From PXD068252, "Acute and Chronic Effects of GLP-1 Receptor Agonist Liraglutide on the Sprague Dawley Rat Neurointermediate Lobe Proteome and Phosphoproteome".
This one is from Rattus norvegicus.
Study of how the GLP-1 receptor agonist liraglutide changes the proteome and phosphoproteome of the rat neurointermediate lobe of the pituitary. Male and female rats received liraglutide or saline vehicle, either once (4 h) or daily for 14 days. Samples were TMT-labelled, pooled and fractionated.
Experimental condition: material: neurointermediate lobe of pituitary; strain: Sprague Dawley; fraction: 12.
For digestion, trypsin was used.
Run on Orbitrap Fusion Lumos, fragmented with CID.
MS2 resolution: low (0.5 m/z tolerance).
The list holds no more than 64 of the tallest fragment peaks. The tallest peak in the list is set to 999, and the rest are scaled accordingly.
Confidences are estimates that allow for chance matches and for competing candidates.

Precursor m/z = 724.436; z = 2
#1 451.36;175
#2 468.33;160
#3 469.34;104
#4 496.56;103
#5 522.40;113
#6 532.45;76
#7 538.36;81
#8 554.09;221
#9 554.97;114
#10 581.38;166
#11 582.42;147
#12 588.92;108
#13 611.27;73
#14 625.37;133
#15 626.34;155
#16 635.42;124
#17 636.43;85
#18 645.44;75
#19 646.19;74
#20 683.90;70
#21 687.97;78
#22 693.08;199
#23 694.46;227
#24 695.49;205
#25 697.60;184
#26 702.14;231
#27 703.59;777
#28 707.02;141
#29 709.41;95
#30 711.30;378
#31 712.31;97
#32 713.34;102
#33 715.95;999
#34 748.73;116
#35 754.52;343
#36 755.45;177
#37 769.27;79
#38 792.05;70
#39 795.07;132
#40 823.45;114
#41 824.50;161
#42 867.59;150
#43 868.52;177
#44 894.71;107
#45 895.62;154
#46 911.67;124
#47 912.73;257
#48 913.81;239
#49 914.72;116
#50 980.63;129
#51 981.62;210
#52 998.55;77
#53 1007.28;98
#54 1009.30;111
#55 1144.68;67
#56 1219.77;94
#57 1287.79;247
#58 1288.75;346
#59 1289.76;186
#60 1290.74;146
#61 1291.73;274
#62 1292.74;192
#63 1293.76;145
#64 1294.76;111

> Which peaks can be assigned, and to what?
y1+ +K[+304.2071] 451.36
y2+ +S 538.36
y3+ +S 625.37
y4+ +E 754.52
y5+ +I 867.59
y6+ +L 980.63
b1+ +[+304.2071]-Y 468.33
b2+ +L 581.38
b3+ +I 694.46
b4+ +E 823.45
y4+ iso1 755.45

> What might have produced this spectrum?
[+304.2071]-YLIESSK[+304.2071]
Reliability: 0.99

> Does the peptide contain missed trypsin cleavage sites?
No site was missed.

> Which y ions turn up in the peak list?
y1, y2, y3, y4, y5 and y6.

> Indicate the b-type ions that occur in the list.
b1, b2, b3 and b4.

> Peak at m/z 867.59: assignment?
m/z 867.59 represents y5+, namely the last 5 residues (IESSK), charge 1+.